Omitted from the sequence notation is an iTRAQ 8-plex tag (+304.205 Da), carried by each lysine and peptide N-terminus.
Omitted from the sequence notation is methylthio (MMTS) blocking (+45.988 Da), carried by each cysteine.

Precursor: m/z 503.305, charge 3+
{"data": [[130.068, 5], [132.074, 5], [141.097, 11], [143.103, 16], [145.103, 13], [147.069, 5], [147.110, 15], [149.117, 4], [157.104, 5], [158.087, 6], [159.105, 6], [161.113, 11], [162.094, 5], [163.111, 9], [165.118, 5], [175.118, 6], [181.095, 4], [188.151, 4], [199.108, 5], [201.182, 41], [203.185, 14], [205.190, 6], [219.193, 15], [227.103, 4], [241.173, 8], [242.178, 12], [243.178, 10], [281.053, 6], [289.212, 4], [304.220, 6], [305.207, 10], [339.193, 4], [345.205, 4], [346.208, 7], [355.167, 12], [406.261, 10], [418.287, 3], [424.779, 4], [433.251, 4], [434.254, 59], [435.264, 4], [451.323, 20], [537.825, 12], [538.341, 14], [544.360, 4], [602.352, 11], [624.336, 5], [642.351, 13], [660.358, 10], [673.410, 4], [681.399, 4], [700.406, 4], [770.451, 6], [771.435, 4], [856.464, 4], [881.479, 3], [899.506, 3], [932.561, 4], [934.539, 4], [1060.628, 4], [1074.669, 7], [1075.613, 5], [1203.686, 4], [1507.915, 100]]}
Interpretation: EPEQLRK
Certainty: 70%
Not ruled out: something else - 30%
Observed mass: 1506.893 Da
Peak identities: 1507.915 precursor | 434.254 b(1) | 451.323 y(1) | 642.351 b(3)-H2O | 537.825 y(6)++ | 406.261 a(1) | 660.358 b(3) | 1074.669 y(6) | 424.779 y(4)++

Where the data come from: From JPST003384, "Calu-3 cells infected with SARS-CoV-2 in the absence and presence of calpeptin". The analysed material came from Homo sapiens. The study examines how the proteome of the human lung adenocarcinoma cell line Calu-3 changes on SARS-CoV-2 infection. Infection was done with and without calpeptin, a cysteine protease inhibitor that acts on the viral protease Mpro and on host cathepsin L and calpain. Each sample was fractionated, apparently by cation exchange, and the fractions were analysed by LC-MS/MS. The sample: strain: Calu-3; material: cells. Cleaved with trypsin. The experiment used TripleTOF 5600 as its mass spectrometer.